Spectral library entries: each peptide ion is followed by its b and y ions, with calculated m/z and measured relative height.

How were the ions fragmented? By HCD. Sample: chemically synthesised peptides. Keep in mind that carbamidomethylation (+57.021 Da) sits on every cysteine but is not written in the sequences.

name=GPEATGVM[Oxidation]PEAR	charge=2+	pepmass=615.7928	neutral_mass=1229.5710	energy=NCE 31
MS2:
155.081 (353) [b(2)] / 175.119 (1000) [y(1)] / 246.156 (76) [y(2)] / 284.124 (168) [b(3)] / 438.716 (25) [y(8) 2+] / 456.209 (31) [b(5)] / 472.251 (179) [y(4)] / 474.234 (12) [y(9) 2+]
587.282 (66) [y(11) 2+] / 619.287 (88) [y(5)] / 718.355 (39) [y(6)] / 775.377 (155) [y(7)] / 876.424 (143) [y(8)] / 947.461 (81) [y(9)] / 985.430 (20) [b(10)] / 1056.467 (8) [b(11)]
1076.504 (64) [y(10)]

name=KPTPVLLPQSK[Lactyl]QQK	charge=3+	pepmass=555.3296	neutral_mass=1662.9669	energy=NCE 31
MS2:
147.113 (312) [y(1)] / 212.631 (12) [b(4) 2+] / 226.155 (95) [b(2)] / 262.166 (17) [b(5) 2+] / 275.171 (18) [y(2)] / 302.177 (68) [y(4) 2+] / 318.708 (25) [b(6) 2+] / 327.203 (99) [b(3)]
375.250 (85) [b(7) 2+] / 403.230 (115) [y(3)] / 424.255 (10) [b(4)] / 458.248 (1000) [y(7) 2+] / 514.790 (76) [y(8) 2+] / 523.324 (345) [b(5)] / 603.346 (66) [y(4)] / 636.408 (658) [b(6)]
690.378 (368) [y(5)] / 749.492 (555) [b(7)] / 818.437 (129) [y(6)] / 915.489 (591) [y(7)] / 974.603 (50) [b(9)] / 1261.751 (25) [b(11)]

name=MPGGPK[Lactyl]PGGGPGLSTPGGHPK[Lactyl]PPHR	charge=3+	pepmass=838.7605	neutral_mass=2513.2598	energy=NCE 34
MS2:
175.119 (244) [y(1)] / 229.101 (53) [b(2)] / 286.122 (40) [b(3)] / 343.143 (75) [b(4)] / 402.230 (155) [y(6) 2+] / 409.231 (63) [y(3)] / 470.759 (58) [y(7) 2+] / 503.245 (63) [b(11) 2+]
506.283 (687) [y(4)] / 531.755 (43) [b(12) 2+] / 576.307 (345) [y(10) 2+] / 626.831 (62) [y(11) 2+] / 631.814 (37) [b(14) 2+] / 640.312 (326) [b(6)] / 706.399 (60) [y(5)] / 794.387 (38) [b(8)]
803.452 (1000) [y(6)] / 803.926 (43) [y(15) 2+] / 832.437 (44) [y(16) 2+] / 851.408 (44) [b(9)] / 860.948 (36) [y(17) 2+] / 889.458 (129) [y(18) 2+] / 908.429 (128) [b(10)] / 937.985 (759) [y(19) 2+]
940.511 (43) [y(7)] / 997.533 (49) [y(8)] / 1054.554 (82) [y(9)] / 1062.504 (116) [b(12)] / 1151.607 (788) [y(10)] / 1175.588 (61) [b(13)] / 1252.655 (73) [y(11)] / 1262.620 (30) [b(14)]
1339.687 (186) [y(12)]

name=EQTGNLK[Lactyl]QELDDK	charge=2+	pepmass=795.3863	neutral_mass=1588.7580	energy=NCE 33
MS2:
147.113 (336) [y(1)] / 258.108 (361) [b(2)] / 262.140 (655) [y(2)] / 359.156 (99) [b(3)] / 377.167 (489) [y(3)] / 490.251 (346) [y(4)] / 619.293 (542) [y(5)] / 666.836 (46) [y(11) 2+]
747.352 (483) [y(6)] / 843.421 (68) [b(7)] / 947.468 (1000) [y(7)] / 1060.552 (423) [y(8)] / 1174.595 (126) [y(9)] / 1231.616 (421) [y(10)] / 1332.664 (547) [y(11)]

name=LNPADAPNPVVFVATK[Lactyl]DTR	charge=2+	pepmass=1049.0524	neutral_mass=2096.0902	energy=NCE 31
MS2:
175.119 (779) [y(1)] / 228.134 (451) [b(2)] / 276.167 (217) [y(2)] / 325.187 (69) [b(3)] / 391.194 (188) [y(3)] / 396.224 (61) [b(4)] / 511.251 (197) [b(5)] / 582.288 (415) [b(6)]
652.864 (76) [y(11) 2+] / 679.341 (111) [b(7)] / 692.357 (183) [y(5)] / 758.412 (172) [y(13) 2+] / 763.394 (309) [y(6)] / 793.384 (79) [b(8)] / 793.930 (19) [y(14) 2+] / 862.463 (211) [y(7)]
890.437 (18) [b(9)] / 935.489 (879) [y(17) 2+] / 989.505 (21) [b(10)] / 992.510 (80) [y(18) 2+] / 1009.531 (372) [y(8)] / 1108.600 (464) [y(9)] / 1304.721 (493) [y(11)] / 1405.747 (19) [b(14)]
1418.764 (154) [y(12)] / 1515.817 (1000) [y(13)] / 1586.854 (92) [y(14)] / 1772.918 (27) [y(16)] / 1869.970 (11) [y(17)]

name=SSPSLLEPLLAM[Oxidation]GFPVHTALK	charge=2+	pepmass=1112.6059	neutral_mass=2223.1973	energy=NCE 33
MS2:
147.113 (253) [y(1)] / 260.197 (135) [y(2)] / 569.341 (243) [y(5)] / 585.324 (318) [b(6)] / 755.926 (244) [y(14) 2+] / 765.462 (839) [y(7)] / 969.552 (333) [y(9)] / 1116.587 (223) [y(10)]
1187.624 (540) [y(11)] / 1300.708 (228) [y(12)] / 1510.845 (1000) [y(14)] / 1639.888 (198) [y(15)]

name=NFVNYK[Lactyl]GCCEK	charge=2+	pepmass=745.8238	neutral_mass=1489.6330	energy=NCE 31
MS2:
147.113 (438) [y(1)] / 262.119 (1000) [b(2)] / 361.187 (459) [b(3)] / 448.219 (15) [b(7) 2+] / 475.230 (38) [b(4)] / 638.293 (12) [b(5)] / 838.409 (69) [b(6)] / 1130.460 (445) [y(8)]

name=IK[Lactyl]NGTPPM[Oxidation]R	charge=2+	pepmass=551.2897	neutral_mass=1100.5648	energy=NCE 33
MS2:
175.119 (119) [y(1)] / 258.634 (8) [y(4) 2+] / 314.207 (607) [b(2)] / 322.154 (11) [y(2)] / 419.207 (80) [y(3)] / 428.250 (96) [b(3)] / 485.272 (30) [b(4)] / 494.748 (75) [y(8) 2+]
516.260 (834) [y(4)] / 586.320 (31) [b(5)] / 617.308 (85) [y(5)] / 674.329 (307) [y(6)] / 788.372 (1000) [y(7)] / 988.488 (115) [y(8)]

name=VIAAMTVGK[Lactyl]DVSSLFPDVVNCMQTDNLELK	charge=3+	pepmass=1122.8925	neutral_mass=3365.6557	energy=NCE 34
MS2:
147.113 (937) [y(1)] / 213.160 (759) [b(2)] / 260.197 (971) [y(2)] / 284.197 (957) [b(3)] / 355.234 (781) [b(4)] / 616.366 (686) [y(5)] / 832.441 (774) [y(7)] / 960.500 (876) [y(8)]
1091.540 (1000) [y(9)]

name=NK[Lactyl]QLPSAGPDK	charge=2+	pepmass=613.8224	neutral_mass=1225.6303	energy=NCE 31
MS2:
147.113 (49) [y(1)] / 315.166 (984) [b(2)] / 359.193 (42) [y(3)] / 416.214 (87) [y(4)] / 443.225 (298) [b(3)] / 487.251 (117) [y(5)] / 556.309 (64) [b(4)] / 556.801 (42) [y(10) 2+]
574.283 (35) [y(6)] / 653.362 (25) [b(5)] / 671.336 (1000) [y(7)] / 784.420 (511) [y(8)] / 868.452 (13) [b(8)] / 912.479 (256) [y(9)]

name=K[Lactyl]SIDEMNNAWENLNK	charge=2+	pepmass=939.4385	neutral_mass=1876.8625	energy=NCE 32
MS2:
147.113 (676) [y(1)] / 261.156 (399) [y(2)] / 288.155 (374) [b(2)] / 374.240 (268) [y(3)] / 401.239 (813) [b(3)] / 488.283 (424) [y(4)] / 516.266 (66) [b(4)] / 617.325 (264) [y(5)]
631.280 (47) [b(10) 2+] / 803.405 (233) [y(6)] / 839.380 (1000) [y(14) 2+] / 874.442 (233) [y(7)] / 988.485 (319) [y(8)] / 1102.528 (132) [y(9)] / 1233.568 (332) [y(10)] / 1362.611 (83) [y(11)]
1390.594 (66) [b(11)] / 1477.638 (136) [y(12)]

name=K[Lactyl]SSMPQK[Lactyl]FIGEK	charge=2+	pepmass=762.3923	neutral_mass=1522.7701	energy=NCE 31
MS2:
147.113 (305) [y(1)] / 276.155 (82) [y(2)] / 288.155 (499) [b(2)] / 333.177 (351) [y(3)] / 375.187 (1000) [b(3)] / 446.261 (146) [y(4)] / 466.231 (154) [b(7) 2+] / 506.228 (25) [b(4)]
509.782 (216) [y(8) 2+] / 593.329 (259) [y(5)] / 731.339 (24) [b(6)] / 793.445 (220) [y(6)] / 921.504 (42) [y(7)] / 1018.557 (945) [y(8)] / 1149.597 (120) [y(9)] / 1236.629 (149) [y(10)]
1248.629 (36) [b(10)] / 1323.661 (152) [y(11)]

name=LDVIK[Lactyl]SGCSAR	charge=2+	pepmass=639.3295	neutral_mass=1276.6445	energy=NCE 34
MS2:
175.119 (1000) [y(1)] / 229.118 (643) [b(2)] / 328.187 (750) [b(3)] / 441.271 (67) [b(4)] / 785.440 (295) [b(7)] / 1032.503 (75) [b(9)]